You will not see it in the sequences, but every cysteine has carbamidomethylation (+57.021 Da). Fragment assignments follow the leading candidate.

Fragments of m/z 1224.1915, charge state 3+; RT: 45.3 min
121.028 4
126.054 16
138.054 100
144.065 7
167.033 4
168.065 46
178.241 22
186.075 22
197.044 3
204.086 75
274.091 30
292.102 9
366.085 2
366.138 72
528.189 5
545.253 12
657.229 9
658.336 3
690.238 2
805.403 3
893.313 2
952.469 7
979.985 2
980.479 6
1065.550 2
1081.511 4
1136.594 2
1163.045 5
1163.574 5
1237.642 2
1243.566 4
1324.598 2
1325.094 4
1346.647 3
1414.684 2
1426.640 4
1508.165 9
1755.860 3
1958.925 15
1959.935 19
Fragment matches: 545.253 y5 | 658.336 y6 | 805.403 y7 | 952.469 y8 | 1065.550 y9 | 1136.594 y10 | 1237.642 y11 | 138.054 oxonium HexNAc fragment | 144.065 oxonium HexNAc fragment | 168.065 oxonium HexNAc-2H2O | 186.075 oxonium HexNAc-H2O | 204.086 oxonium HexNAc | 274.091 oxonium NeuAc-H2O | 292.102 oxonium NeuAc | 366.138 oxonium HexHexNAc | 528.189 oxonium Hex2HexNAc | 657.229 oxonium HexHexNAcNeuAc | 979.985 Y1²⁺ | 1243.566 Y4²⁺ | 1324.598 Y5²⁺ | 980.479 Y1²⁺+i | 1325.094 Y5²⁺+i
Rank 1: YLGN(HexNAc4Hex5NeuAc1)ATAIFFLPDEGK picked at isotope +1 - 90%
Mods: an N-glycan of composition HexNAc4Hex5NeuAc1 on N4
Formula: C156H241N23O77
Theoretical neutral mass: 3668.5650 Da
Bonds covered: 7 of 15
Protein match: Alpha-1-antitrypsin (SERPINA1, P01009)
Observed mass: 3669.553 Da (M+1 peak)
Residues whose order the peaks leave open: Y1-A5, P12-K16

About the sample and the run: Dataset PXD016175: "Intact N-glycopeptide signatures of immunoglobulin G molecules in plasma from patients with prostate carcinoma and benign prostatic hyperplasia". The origin of the sample is Homo sapiens. Sample details: material: blood plasma, purified IgG; clinical group: prostate carcinoma; extract: HILIC N-glycopeptide enrichment. Proteins were digested with trypsin. Run on Orbitrap Fusion Lumos, fragmented with HCD.